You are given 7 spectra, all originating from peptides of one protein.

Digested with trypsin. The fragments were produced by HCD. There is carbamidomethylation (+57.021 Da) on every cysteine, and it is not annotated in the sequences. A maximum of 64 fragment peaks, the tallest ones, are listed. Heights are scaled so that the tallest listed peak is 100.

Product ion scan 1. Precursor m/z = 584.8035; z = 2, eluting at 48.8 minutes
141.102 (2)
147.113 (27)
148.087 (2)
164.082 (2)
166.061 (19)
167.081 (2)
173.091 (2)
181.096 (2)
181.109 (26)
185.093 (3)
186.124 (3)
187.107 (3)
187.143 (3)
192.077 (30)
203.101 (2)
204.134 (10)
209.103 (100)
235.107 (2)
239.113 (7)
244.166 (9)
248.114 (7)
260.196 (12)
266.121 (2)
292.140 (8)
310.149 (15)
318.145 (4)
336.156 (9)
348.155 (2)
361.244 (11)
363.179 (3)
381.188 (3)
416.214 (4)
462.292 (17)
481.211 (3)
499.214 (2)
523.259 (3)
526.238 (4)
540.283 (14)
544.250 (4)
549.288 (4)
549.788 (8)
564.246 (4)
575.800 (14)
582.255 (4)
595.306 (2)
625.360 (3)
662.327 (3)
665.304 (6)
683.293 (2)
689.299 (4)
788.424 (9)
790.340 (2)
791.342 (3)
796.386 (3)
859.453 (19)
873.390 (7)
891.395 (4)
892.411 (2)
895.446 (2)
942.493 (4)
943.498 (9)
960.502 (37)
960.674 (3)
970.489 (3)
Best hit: AHTAYYTTLK
Match confidence: 0.99
Lower-ranked matches: -
Peak identities: y1+ at 147.113, internal TA at 173.091, a2+ at 181.109, internal TT-H2O at 185.093, internal TT at 203.101, b2+ at 209.103, internal AY at 235.107, internal HT at 239.113, y2+ at 260.196, b3-H2O+ at 292.140, b3+ at 310.149, internal TAY-H2O at 318.145, internal TAY at 336.156, y3+ at 361.244, b4-H2O+ at 363.179, b4+ at 381.188, y4+ at 462.292, internal TAYY at 499.214, b5-H2O+ at 526.238, y9-H2O++ at 540.283, b5+ at 544.250, y9++ at 549.288, parent-H2O++ at 575.800, y5+ at 625.360, b6-H2O+ at 689.299, y6+ at 788.424, y7+ at 859.453, b8-H2O+ at 891.395, y8-H2O+ at 942.493, y8+ at 960.502

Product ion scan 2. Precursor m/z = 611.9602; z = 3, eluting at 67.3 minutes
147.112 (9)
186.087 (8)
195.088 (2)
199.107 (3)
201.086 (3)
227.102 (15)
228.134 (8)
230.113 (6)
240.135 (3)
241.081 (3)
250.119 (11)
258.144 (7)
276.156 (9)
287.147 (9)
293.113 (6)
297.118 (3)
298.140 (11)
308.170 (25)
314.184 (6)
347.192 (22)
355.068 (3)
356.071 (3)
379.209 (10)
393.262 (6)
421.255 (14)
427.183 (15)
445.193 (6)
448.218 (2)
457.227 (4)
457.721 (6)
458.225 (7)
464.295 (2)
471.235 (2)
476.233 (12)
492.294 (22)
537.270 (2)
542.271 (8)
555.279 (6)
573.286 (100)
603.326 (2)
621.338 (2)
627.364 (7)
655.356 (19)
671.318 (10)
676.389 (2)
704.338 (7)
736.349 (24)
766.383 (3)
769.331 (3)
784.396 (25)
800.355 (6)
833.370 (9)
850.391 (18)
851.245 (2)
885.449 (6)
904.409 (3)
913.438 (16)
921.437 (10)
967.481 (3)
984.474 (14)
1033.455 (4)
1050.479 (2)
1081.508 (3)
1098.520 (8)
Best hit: IGHIAYEEANYPEAEK
Match confidence: 0.99
Lower-ranked matches: -
Peak identities: y1+ at 147.112, internal AN at 186.087, internal GH at 195.088, internal PE-CO at 199.107, internal EA at 201.086, internal PE at 227.102, y2-H2O+ at 258.144, y2+ at 276.156, y5++ at 287.147, internal YE at 293.113, internal PEA at 298.140, b3+ at 308.170, y3+ at 347.192, internal GHIA at 379.209, a4+ at 393.262, b4+ at 421.255, internal PEAE at 427.183, b8-H2O++ at 448.218, b8++ at 457.227, y4-H2O+ at 458.225, a5+ at 464.295, y4+ at 476.233, b5+ at 492.294, y5-H2O+ at 555.279, y5+ at 573.286, a6+ at 627.364, b6+ at 655.356, y6+ at 736.349, b7-H2O+ at 766.383, b7+ at 784.396, y7-NH3+ at 833.370, y7+ at 850.391, a8+ at 885.449, y8-NH3+ at 904.409, b8+ at 913.438, y8+ at 921.437, b9+ at 984.474, y9-NH3+ at 1033.455, y9+ at 1050.479, b10+ at 1098.520

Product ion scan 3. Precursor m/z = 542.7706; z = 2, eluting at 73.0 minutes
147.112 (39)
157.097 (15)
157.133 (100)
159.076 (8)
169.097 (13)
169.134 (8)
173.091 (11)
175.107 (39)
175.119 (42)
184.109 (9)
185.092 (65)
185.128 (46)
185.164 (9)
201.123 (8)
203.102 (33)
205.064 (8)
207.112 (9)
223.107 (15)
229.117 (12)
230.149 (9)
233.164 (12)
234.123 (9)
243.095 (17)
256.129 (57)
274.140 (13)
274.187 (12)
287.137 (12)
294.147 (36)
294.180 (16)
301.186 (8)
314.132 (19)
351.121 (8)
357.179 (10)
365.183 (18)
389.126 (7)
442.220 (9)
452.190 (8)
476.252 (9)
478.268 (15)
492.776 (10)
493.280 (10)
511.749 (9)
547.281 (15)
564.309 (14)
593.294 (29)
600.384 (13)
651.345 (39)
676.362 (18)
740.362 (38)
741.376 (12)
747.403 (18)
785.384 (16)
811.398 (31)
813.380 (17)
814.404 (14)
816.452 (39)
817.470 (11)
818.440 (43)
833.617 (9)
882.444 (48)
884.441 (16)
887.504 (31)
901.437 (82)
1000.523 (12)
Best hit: TTAAFDLAM[+15.9949]K
Match confidence: 0.99
Lower-ranked matches: -
Peak identities: y1+ at 147.112, a2+ at 175.107, b2-H2O+ at 185.092, b2+ at 203.102, y2-CH4SO+ at 230.149, b3-H2O+ at 256.129, b3+ at 274.140, y2+ at 294.147, y3-CH4SO+ at 301.186, y3+ at 365.183, y4+ at 478.268, y5+ at 593.294, y6-CH4SO+ at 676.362, y6+ at 740.362, y7-CH4SO+ at 747.403, y7+ at 811.398, y8-CH4SO+ at 818.440, y8+ at 882.444

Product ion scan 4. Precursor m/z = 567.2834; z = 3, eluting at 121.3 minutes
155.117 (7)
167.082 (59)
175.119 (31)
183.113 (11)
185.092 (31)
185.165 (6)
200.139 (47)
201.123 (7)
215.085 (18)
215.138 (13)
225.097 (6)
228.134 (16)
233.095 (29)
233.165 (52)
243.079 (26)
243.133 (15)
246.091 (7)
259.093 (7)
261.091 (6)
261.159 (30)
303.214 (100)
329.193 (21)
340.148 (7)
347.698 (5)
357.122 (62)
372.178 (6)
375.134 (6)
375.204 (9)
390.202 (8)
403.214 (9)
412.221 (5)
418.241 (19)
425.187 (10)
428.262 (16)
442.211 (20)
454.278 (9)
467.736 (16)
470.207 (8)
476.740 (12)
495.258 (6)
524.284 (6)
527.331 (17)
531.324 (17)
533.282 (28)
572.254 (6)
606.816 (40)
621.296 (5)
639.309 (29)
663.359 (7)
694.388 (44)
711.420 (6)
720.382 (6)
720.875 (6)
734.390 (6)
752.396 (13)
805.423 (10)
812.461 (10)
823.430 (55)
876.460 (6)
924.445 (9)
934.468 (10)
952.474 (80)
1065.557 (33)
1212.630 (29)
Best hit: EMNIFLEEYIDKR
Match confidence: 0.99
Lower-ranked matches: -
Peak identities: y1+ at 175.119, internal NI-CO at 200.139, internal LE-CO at 215.138, internal NI at 228.134, a2+ at 233.095, internal IF-CO at 233.165, b2-H2O+ at 243.079, internal LE at 243.133, internal MN at 246.091, internal EE at 259.093, b2+ at 261.091, internal IF at 261.159, y2+ at 303.214, y5++ at 347.698, b3-H2O+ at 357.122, internal LEE at 372.178, b3+ at 375.134, internal NIF at 375.204, internal FLE at 390.202, y6-H2O++ at 403.214, y6++ at 412.221, y3+ at 418.241, y7-H2O++ at 467.736, b4-H2O+ at 470.207, y7++ at 476.740, y4+ at 531.324, y8++ at 533.282, y9++ at 606.816, y10++ at 663.359, y5+ at 694.388, y11++ at 720.382, y6-H2O+ at 805.423, y6+ at 823.430, y7-H2O+ at 934.468, y7+ at 952.474, y8+ at 1065.557, y9+ at 1212.630

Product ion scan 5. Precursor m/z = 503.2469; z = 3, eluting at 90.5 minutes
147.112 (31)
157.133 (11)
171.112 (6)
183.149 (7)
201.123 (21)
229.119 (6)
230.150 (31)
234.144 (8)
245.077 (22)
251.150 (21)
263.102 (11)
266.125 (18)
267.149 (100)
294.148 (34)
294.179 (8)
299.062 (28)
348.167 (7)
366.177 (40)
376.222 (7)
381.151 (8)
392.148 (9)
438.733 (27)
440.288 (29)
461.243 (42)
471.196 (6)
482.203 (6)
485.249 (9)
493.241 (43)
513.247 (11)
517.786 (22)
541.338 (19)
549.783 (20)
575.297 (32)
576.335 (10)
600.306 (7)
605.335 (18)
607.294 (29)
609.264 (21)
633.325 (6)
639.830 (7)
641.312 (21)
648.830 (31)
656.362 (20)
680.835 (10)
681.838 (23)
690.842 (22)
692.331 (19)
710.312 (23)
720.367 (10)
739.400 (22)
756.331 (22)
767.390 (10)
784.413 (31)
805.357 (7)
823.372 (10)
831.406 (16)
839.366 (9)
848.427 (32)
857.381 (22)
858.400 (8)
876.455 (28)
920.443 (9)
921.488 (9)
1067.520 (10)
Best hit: FFDLHQDTPLM[+15.9949]K
Match confidence: 0.99
Lower-ranked matches: -
Peak identities: y1+ at 147.112, y2-CH4SO+ at 230.150, a2+ at 267.149, y2+ at 294.148, internal DLH at 366.177, internal HQD at 381.151, y4-CH4SO+ at 440.288, y8-CH4SO++ at 461.243, internal HQDT at 482.203, y8++ at 493.241, internal FDLH at 513.247, y9-CH4SO++ at 517.786, y5-CH4SO+ at 541.338, y9++ at 549.783, y10-CH4SO++ at 575.297, y5+ at 605.335, y10++ at 607.294, y11-CH4SO++ at 648.830, y6-CH4SO+ at 656.362, y11++ at 680.835, y6+ at 720.367, y7-NH3+ at 831.406, y7+ at 848.427

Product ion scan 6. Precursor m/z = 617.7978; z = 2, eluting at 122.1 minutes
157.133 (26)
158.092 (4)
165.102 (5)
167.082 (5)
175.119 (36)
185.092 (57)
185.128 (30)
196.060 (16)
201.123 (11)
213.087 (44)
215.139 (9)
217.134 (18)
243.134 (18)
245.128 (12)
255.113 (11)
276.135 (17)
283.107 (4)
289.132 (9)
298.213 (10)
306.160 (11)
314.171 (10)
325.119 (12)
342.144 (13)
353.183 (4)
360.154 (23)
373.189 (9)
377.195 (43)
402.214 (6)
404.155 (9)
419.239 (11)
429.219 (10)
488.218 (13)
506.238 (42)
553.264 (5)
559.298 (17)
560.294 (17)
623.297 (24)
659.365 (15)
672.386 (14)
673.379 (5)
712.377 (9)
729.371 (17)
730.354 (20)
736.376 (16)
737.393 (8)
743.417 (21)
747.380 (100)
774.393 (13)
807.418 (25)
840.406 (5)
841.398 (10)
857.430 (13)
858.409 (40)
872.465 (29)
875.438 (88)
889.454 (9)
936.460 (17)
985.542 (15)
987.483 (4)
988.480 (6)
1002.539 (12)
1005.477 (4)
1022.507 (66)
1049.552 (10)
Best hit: DPFQQLEAMR
Match confidence: 0.99
Lower-ranked matches: -
Peak identities: y1-NH3+ at 158.092, y1+ at 175.119, a2+ at 185.092, b2+ at 213.087, internal LE-CO at 215.139, internal PF-CO at 217.134, internal LE at 243.134, internal PF at 245.128, internal FQ at 276.135, y2-NH3+ at 289.132, y2+ at 306.160, internal LEA at 314.171, b3-H2O+ at 342.144, b3+ at 360.154, internal PFQ at 373.189, y3+ at 377.195, y7-H2O++ at 429.219, b4+ at 488.218, y4+ at 506.238, y6-H2O+ at 729.371, y6-NH3+ at 730.354, y6+ at 747.380, y7-H2O+ at 857.430, y7+ at 875.438, y8-NH3+ at 1005.477, y8+ at 1022.507
Probably mixed in: ALLEALGM[+15.9949]PFR (2+, m/z 617.34): b2+ at 185.128, b3+ at 298.213, y3+ at 419.239, y5+ at 623.297, y6+ at 736.376, y7+ at 807.418, y8+ at 936.460

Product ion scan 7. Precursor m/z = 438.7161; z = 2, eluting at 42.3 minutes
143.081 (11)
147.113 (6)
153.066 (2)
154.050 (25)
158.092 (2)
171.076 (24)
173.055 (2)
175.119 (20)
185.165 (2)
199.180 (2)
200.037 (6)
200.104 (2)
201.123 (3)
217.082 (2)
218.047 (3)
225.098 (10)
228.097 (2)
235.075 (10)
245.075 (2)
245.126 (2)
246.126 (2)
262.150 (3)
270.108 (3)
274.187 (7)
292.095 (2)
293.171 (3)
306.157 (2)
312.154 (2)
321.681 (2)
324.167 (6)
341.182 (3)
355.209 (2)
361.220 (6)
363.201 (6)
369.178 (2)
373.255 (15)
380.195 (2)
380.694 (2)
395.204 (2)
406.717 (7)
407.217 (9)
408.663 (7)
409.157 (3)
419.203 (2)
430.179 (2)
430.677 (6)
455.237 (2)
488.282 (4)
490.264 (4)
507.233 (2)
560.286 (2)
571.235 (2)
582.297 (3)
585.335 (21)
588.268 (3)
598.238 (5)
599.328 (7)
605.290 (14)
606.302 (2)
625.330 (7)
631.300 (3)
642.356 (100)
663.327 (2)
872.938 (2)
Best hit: SM[+15.9949]GPDVVR
Match confidence: 0.99
Lower-ranked matches: -
Peak identities: y1-NH3+ at 158.092, b2-CH4SO+ at 171.076, y1+ at 175.119, b3-CH4SO+ at 228.097, b2+ at 235.075, internal GPD at 270.108, y2+ at 274.187, b3+ at 292.095, y5++ at 293.171, internal PDV at 312.154, y6++ at 321.681, y7-CH4SO++ at 363.201, internal GPDV at 369.178, y3+ at 373.255, y7++ at 395.204, parent-CH4SO++ at 406.717, y4+ at 488.282, y5+ at 585.335, y6-NH3+ at 625.330, y6+ at 642.356

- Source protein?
  Adventurous gliding motility protein U (B9G79_11430, A0A1Z3N9J3, Bdellovibrio bacteriovorus).

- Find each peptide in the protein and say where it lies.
  FFDLHQDTPLMK (97-108), EMNIFLEEYIDKR (315-327), SMGPDVVR (328-335), IGHIAYEEANYPEAEK (520-535), TTAAFDLAMK (794-803), AHTAYYTTLK (855-864), DPFQQLEAMR (868-877).

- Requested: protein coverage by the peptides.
  6%, that is 79 of 1237 residues.